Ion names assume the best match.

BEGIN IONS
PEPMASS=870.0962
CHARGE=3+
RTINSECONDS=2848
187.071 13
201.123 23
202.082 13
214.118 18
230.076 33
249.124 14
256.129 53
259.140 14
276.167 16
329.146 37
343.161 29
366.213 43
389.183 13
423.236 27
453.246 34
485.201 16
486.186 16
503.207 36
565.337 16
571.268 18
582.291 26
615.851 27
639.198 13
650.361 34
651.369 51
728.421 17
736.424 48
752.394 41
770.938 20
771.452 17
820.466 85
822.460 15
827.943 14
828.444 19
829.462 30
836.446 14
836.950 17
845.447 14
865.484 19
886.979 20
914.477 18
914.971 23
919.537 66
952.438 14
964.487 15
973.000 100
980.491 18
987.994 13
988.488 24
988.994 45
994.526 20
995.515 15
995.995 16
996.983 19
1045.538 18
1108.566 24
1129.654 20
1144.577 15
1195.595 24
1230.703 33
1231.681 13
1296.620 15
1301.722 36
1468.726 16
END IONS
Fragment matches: {"b2": 187.07, "y3": 366.21, "y4": 453.25, "y5": 582.29, "y6": 752.39, "y7": 865.48, "b9-H2O": 952.44, "y8": 994.53, "y9": 1108.57, "y10": 1195.60, "y13": 1468.73}
Best hit: GEFTGTYITAVTATSNEIK(+42.01)ESPLH
ID confidence: fairly high
Modified residues: acetylation on K19; Formula: C115H178N28O41; Theoretical neutral mass: 2607.2704 Da; Precursor error: -1.4 ppm; Share of listed intensity explained: 17%; Protein match: Avidin (AVD, P02701); Position in protein: 51-74; Taxon: Gallus gallus; Termini: one end was not made by the enzyme

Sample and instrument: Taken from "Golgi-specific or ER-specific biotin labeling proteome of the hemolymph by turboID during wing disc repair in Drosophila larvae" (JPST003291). Sample from Drosophila melanogaster. Larval hemolymph was collected; biotinylated proteins were captured on NeutrAvidin beads, trypsin-digested and desalted on SDB tips. Peptides ran on EASY-nLC 1200 with a C18 nano column and Q Exactive in data-dependent mode, with label-free quantification. The sample: material: larval hemolymph; genotype: fat body Mgat2-V5-TurboID (Golgi-targeted); treatment: wing disc ablation. Proteins were subjected to digestion with trypsin. Fragmentation was carried out by HCD, with Q Exactive as the instrument.